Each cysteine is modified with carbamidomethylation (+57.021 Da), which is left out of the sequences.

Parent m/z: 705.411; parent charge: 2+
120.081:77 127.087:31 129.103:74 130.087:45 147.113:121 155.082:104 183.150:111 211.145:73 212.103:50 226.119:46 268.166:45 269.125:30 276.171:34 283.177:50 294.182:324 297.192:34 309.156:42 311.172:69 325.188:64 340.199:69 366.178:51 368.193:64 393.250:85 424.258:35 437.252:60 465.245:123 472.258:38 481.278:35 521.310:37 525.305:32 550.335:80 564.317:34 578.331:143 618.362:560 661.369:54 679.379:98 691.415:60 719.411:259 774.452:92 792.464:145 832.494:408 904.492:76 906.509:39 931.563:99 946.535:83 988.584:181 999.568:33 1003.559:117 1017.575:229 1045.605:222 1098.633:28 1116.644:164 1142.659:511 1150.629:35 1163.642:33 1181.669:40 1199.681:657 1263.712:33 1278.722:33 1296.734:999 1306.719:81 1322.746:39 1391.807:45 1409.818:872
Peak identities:
y1	147.113
y2	294.182
y3	393.250
y5	521.310
y6	618.362
y7	719.411
y8	832.494
y9	931.563
y10	988.584
y11	1045.605
y12	1142.659
y13	1199.681
y14	1296.734
b2	211.145
b3	268.166
b7	578.331
b8	691.415
b9	792.464
b11	946.535
b12	1017.575
b13	1116.644
b14	1263.712
y1-H2O	129.103
y1-NH3	130.087
y2-H2O	276.171
y13-H2O	1181.669
y14-H2O	1278.722
b9-H2O	774.452
b12-H2O	999.568
b13-H2O	1098.633
a2	183.150
a7	550.335
prec	1409.818
internal-PG-CO	127.087
internal-PG	155.082
internal-GPG	212.103
internal-PGA	226.119
internal-GPGG	269.125
internal-PGPG	309.156
internal-PGGV	311.172
internal-PGAV	325.188
internal-PGPGG	366.178
internal-PGGVL	424.258
internal-PGPGGV	465.245
internal-PGAVF	472.258
internal-PGGVLT	525.305
imm. F	120.081
Peptide matches: {"LPGPGGVLTPGAVFK": 0.99}
Mods: none
Chemical formula: C67H108N16O17
Intensity explained: 89%
Cleavages seen: 14 of 14
Protein match: Saccharopine dehydrogenase-like oxidoreductase (LOC113496382, A0A7E5VSQ4)
Location: 387-401
Protein's organism: Trichoplusia ni

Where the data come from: Organisms in this study: Spodoptera frugiperda and Trichoplusia ni. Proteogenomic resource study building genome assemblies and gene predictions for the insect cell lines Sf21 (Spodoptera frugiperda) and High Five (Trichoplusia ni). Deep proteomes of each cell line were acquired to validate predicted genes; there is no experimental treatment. Recorded for this sample: strain: High Five; material: cells; extract: tryptic peptides, high pH reversed-phase prefractionated; method: MaxQuant Andromeda peak list, HCD FTMS. Cleavage enzyme: trypsin. Fragments with a clear isotope pattern were recalculated as singly charged ions.